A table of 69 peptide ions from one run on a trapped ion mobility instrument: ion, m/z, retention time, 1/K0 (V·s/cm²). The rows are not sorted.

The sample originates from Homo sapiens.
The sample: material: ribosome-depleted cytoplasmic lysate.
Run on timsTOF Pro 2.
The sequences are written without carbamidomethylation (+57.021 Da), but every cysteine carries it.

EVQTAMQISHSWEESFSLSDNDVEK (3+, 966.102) RT 83.6 min; 1/K0 = 1.172
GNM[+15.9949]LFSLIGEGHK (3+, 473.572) RT 68.0 min; 1/K0 = 0.765
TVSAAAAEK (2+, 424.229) RT 10.5 min; 1/K0 = 0.743
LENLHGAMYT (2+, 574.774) RT 43.2 min; 1/K0 = 0.906
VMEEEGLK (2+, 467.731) RT 23.7 min; 1/K0 = 0.805
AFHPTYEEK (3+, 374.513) RT 19.3 min; 1/K0 = 0.726
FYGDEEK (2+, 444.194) RT 17.7 min; 1/K0 = 0.796
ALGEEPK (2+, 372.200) RT 13.3 min; 1/K0 = 0.726
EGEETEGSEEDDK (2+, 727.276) RT 9.0 min; 1/K0 = 0.931
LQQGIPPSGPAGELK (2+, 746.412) RT 51.4 min; 1/K0 = 0.997
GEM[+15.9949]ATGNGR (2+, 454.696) RT 3.1 min; 1/K0 = 0.759
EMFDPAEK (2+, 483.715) RT 37.2 min; 1/K0 = 0.822
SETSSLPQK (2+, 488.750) RT 14.6 min; 1/K0 = 0.795
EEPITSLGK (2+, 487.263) RT 37.1 min; 1/K0 = 0.825
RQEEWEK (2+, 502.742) RT 10.1 min; 1/K0 = 0.828
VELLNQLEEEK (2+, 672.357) RT 66.0 min; 1/K0 = 0.985
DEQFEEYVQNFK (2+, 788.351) RT 75.9 min; 1/K0 = 1.043
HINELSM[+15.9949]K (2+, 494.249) RT 11.8 min; 1/K0 = 0.822
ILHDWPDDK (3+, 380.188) RT 34.7 min; 1/K0 = 0.698
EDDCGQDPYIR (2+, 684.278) RT 29.4 min; 1/K0 = 0.954
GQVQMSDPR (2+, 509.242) RT 18.5 min; 1/K0 = 0.850
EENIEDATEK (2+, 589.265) RT 19.3 min; 1/K0 = 0.872
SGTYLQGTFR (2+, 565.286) RT 45.3 min; 1/K0 = 0.877
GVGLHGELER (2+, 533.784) RT 26.3 min; 1/K0 = 0.876
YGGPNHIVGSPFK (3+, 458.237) RT 44.8 min; 1/K0 = 0.770
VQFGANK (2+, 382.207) RT 17.3 min; 1/K0 = 0.714
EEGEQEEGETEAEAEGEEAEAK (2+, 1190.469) RT 32.8 min; 1/K0 = 1.191
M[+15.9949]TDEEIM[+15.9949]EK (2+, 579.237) RT 14.1 min; 1/K0 = 0.851
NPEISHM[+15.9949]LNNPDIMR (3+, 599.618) RT 49.3 min; 1/K0 = 0.822
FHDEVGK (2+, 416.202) RT 10.3 min; 1/K0 = 0.773
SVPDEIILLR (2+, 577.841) RT 82.1 min; 1/K0 = 0.883
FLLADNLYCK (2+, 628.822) RT 74.5 min; 1/K0 = 0.947
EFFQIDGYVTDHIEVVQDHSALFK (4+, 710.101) RT 97.6 min; 1/K0 = 0.954
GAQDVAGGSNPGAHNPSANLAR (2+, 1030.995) RT 29.1 min; 1/K0 = 1.173
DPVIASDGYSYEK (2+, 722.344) RT 47.4 min; 1/K0 = 0.978
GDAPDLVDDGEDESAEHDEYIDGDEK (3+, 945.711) RT 54.8 min; 1/K0 = 0.981
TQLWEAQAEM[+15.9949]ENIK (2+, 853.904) RT 56.2 min; 1/K0 = 1.069
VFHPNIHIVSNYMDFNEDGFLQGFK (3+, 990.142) RT 99.7 min; 1/K0 = 1.071
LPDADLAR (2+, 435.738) RT 37.6 min; 1/K0 = 0.783
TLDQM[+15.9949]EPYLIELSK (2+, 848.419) RT 78.8 min; 1/K0 = 1.081
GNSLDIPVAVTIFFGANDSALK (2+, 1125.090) RT 105.2 min; 1/K0 = 1.243
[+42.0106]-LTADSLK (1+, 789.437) RT 67.7 min; 1/K0 = 0.971
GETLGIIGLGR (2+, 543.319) RT 74.9 min; 1/K0 = 0.877
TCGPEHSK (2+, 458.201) RT 2.2 min; 1/K0 = 0.769
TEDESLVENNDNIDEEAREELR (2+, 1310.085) RT 59.2 min; 1/K0 = 1.267
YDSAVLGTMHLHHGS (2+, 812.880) RT 42.5 min; 1/K0 = 1.101
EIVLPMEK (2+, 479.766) RT 61.3 min; 1/K0 = 0.829
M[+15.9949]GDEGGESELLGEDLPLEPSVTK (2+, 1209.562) RT 87.8 min; 1/K0 = 1.241
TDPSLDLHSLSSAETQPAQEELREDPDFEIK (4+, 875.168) RT 80.9 min; 1/K0 = 1.055
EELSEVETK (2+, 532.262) RT 24.7 min; 1/K0 = 0.861
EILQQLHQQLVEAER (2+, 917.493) RT 72.2 min; 1/K0 = 1.132
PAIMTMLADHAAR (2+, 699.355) RT 64.0 min; 1/K0 = 1.047
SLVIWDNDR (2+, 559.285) RT 64.4 min; 1/K0 = 0.892
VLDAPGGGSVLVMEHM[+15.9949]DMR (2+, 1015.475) RT 66.5 min; 1/K0 = 1.280
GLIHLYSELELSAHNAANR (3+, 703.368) RT 71.5 min; 1/K0 = 0.986
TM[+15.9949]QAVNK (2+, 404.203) RT 8.5 min; 1/K0 = 0.728
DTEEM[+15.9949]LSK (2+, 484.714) RT 13.9 min; 1/K0 = 0.802
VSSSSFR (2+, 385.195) RT 14.5 min; 1/K0 = 0.729
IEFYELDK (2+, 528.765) RT 63.4 min; 1/K0 = 0.852
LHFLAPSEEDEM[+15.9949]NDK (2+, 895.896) RT 45.8 min; 1/K0 = 1.069
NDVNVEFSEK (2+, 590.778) RT 37.4 min; 1/K0 = 0.876
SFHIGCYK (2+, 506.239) RT 33.1 min; 1/K0 = 0.822
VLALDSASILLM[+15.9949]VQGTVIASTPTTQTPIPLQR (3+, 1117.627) RT 104.9 min; 1/K0 = 1.320
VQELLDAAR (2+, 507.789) RT 42.4 min; 1/K0 = 0.830
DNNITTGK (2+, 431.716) RT 11.3 min; 1/K0 = 0.764
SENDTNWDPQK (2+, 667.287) RT 25.8 min; 1/K0 = 0.926
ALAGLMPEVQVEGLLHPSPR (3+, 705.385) RT 96.5 min; 1/K0 = 0.982
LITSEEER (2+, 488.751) RT 18.5 min; 1/K0 = 0.828
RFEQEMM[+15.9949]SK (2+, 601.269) RT 14.1 min; 1/K0 = 0.896